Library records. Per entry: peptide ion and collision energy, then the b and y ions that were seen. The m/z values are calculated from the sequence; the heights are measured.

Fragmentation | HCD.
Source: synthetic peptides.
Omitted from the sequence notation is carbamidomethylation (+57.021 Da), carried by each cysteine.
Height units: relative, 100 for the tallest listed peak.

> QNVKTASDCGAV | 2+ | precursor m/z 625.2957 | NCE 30
m/z=118.0863, I=58 y_1 / m/z=189.1234, I=53 y_2 / m/z=243.1088, I=52 b_2 / m/z=342.1772, I=37 b_3 / m/z=406.1755, I=35 y_4 / m/z=531.2377, I=100 b_10++
m/z=566.7562, I=27 b_11++ / m/z=908.4142, I=23 y_9 / m/z=1007.4826, I=23 y_10 / m/z=1061.4680, I=35 b_10

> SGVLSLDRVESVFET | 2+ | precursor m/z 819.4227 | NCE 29
m/z=120.0655, I=10 y_1 / m/z=145.0608, I=2 b_2 / m/z=244.1292, I=54 b_3 / m/z=357.2133, I=12 b_4 / m/z=396.1765, I=26 y_3 / m/z=414.7323, I=1 b_8++
m/z=444.2453, I=8 b_5 / m/z=464.2665, I=2 b_9++ / m/z=495.2449, I=1 y_4 / m/z=528.7878, I=9 b_10++ / m/z=557.3293, I=2 b_6 / m/z=572.3038, I=23 b_11++
m/z=582.2770, I=2 y_5 / m/z=621.8381, I=5 b_12++ / m/z=672.3563, I=3 b_7 / m/z=695.3723, I=2 b_13++ / m/z=711.3196, I=1 y_6 / m/z=759.8936, I=1 b_14++
m/z=828.4574, I=11 b_8 / m/z=927.5258, I=13 b_9 / m/z=966.4891, I=3 y_8 / m/z=1056.5684, I=37 b_10 / m/z=1081.5160, I=10 y_9 / m/z=1143.6005, I=33 b_11
m/z=1194.6001, I=10 y_10 / m/z=1242.6688, I=100 b_12 / m/z=1281.6321, I=22 y_11 / m/z=1389.7373, I=41 b_13 / m/z=1394.7162, I=8 y_12 / m/z=1518.7799, I=4 b_14

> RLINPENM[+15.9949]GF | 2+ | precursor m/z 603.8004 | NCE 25
m/z=166.0863, I=10 y_1 / m/z=223.1077, I=19 y_2 / m/z=270.1924, I=3 b_2 / m/z=362.2110, I=4 b_6++ / m/z=370.1431, I=15 y_3 / m/z=383.2765, I=34 b_3
m/z=419.2325, I=11 b_7++ / m/z=484.1860, I=16 y_4 / m/z=492.7502, I=47 b_8++ / m/z=497.3195, I=100 b_4 / m/z=521.2609, I=10 b_9++ / m/z=594.3722, I=2 b_5
m/z=613.2286, I=1 y_5 / m/z=710.2814, I=52 y_6 / m/z=723.4148, I=40 b_6 / m/z=824.3243, I=14 y_7 / m/z=837.4577, I=33 b_7 / m/z=984.4931, I=21 b_8
m/z=1041.5146, I=12 b_9

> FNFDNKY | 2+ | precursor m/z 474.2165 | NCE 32
m/z=182.0812, I=84 y_1 / m/z=262.1186, I=100 b_2 / m/z=310.1761, I=45 y_2 / m/z=424.2191, I=54 y_3 / m/z=539.2460, I=39 y_4 / m/z=686.3144, I=64 y_5
m/z=800.3574, I=45 y_6

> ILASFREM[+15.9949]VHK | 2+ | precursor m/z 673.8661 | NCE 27
m/z=147.1128, I=36 y_1 / m/z=227.1754, I=48 b_2 / m/z=284.1717, I=52 y_2 / m/z=298.2125, I=8 b_3 / m/z=482.7497, I=8 b_8++ / m/z=525.2635, I=16 y_8++
m/z=530.2755, I=8 y_4 / m/z=560.7820, I=28 y_9++ / m/z=600.8134, I=100 b_10++ / m/z=617.3240, I=24 y_10++ / m/z=815.4193, I=4 y_6 / m/z=962.4877, I=8 y_7
m/z=964.4921, I=12 b_8 / m/z=1049.5197, I=16 y_8 / m/z=1063.5604, I=72 b_9 / m/z=1120.5568, I=40 y_9 / m/z=1200.6194, I=32 b_10

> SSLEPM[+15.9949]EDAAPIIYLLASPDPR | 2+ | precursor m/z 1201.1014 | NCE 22
m/z=272.1717, I=9 y_2 / m/z=417.1980, I=4 b_4 / m/z=484.2514, I=7 y_4 / m/z=571.2834, I=12 y_5 / m/z=642.3206, I=6 y_6 / m/z=755.4046, I=3 y_7
m/z=868.4887, I=3 y_8 / m/z=905.3557, I=2 b_8 / m/z=976.3928, I=4 b_9 / m/z=993.0060, I=100 y_18++ / m/z=1031.5520, I=6 y_9 / m/z=1047.4299, I=13 b_10
m/z=1057.5273, I=7 y_19++ / m/z=1114.0693, I=3 y_20++ / m/z=1144.6361, I=2 y_10 / m/z=1354.7729, I=24 y_12 / m/z=1370.6508, I=4 b_13 / m/z=1425.8101, I=6 y_13
m/z=1496.8472, I=3 y_14 / m/z=1533.7141, I=1 b_14 / m/z=1611.8740, I=3 y_15 / m/z=1646.7982, I=2 b_15 / m/z=1759.8823, I=1 b_16 / m/z=1830.9194, I=4 b_17
m/z=1917.9514, I=2 b_18 / m/z=1985.0049, I=4 y_18

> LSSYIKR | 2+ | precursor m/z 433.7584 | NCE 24
m/z=175.1190, I=11 y_1 / m/z=201.1234, I=36 b_2 / m/z=288.1554, I=2 b_3 / m/z=290.1843, I=5 y_4++ / m/z=303.2139, I=8 y_2 / m/z=333.7003, I=62 y_5++
m/z=377.2163, I=89 y_6++ / m/z=416.2980, I=20 y_3 / m/z=451.2187, I=3 b_4 / m/z=564.3028, I=1 b_5 / m/z=579.3613, I=24 y_4 / m/z=666.3933, I=100 y_5
m/z=753.4254, I=79 y_6

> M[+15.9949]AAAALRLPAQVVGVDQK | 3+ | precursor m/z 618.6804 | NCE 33
m/z=147.1128, I=44 y_1 / m/z=219.0798, I=100 b_2 / m/z=275.1714, I=48 y_2 / m/z=290.1169, I=47 b_3 / m/z=351.1918, I=3 b_7++ / m/z=361.1540, I=11 b_4
m/z=390.1983, I=36 y_3 / m/z=432.1911, I=2 b_5 / m/z=489.2667, I=10 y_4 / m/z=546.2882, I=54 y_5 / m/z=555.8080, I=12 b_11++ / m/z=645.3566, I=41 y_6
m/z=655.3830, I=9 y_12++ / m/z=701.3763, I=4 b_7 / m/z=711.9250, I=18 y_13++ / m/z=744.4250, I=15 y_7 / m/z=747.4435, I=29 y_14++ / m/z=782.9621, I=57 y_15++
m/z=790.4349, I=5 b_16++ / m/z=814.4604, I=6 b_8 / m/z=818.4807, I=55 y_16++ / m/z=853.9992, I=20 y_17++ / m/z=872.4836, I=4 y_8 / m/z=943.5208, I=3 y_9
m/z=982.5502, I=3 b_10 / m/z=1040.5735, I=9 y_10 / m/z=1110.6088, I=8 b_11 / m/z=1153.6576, I=5 y_11

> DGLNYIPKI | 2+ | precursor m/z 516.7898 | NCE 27
m/z=132.1019, I=3 y_1 / m/z=173.0557, I=6 b_2 / m/z=260.1969, I=12 y_2 / m/z=286.1397, I=11 b_3 / m/z=357.2496, I=100 y_3 / m/z=374.2236, I=1 y_6++
m/z=400.1827, I=7 b_4 / m/z=430.7657, I=2 y_7++ / m/z=470.3337, I=18 y_4 / m/z=563.2460, I=15 b_5 / m/z=633.3970, I=15 y_5 / m/z=676.3301, I=4 b_6
m/z=747.4399, I=32 y_6 / m/z=860.5240, I=3 y_7

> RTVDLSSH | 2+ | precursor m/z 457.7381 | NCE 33
m/z=156.0768, I=100 y_1 / m/z=243.1088, I=24 y_2 / m/z=330.1408, I=7 y_3 / m/z=357.2245, I=3 b_3 / m/z=443.2249, I=7 y_4 / m/z=472.2514, I=52 b_4
m/z=558.2518, I=2 y_5 / m/z=585.3355, I=13 b_5 / m/z=672.3675, I=19 b_6 / m/z=758.3679, I=1 y_7 / m/z=759.3995, I=28 b_7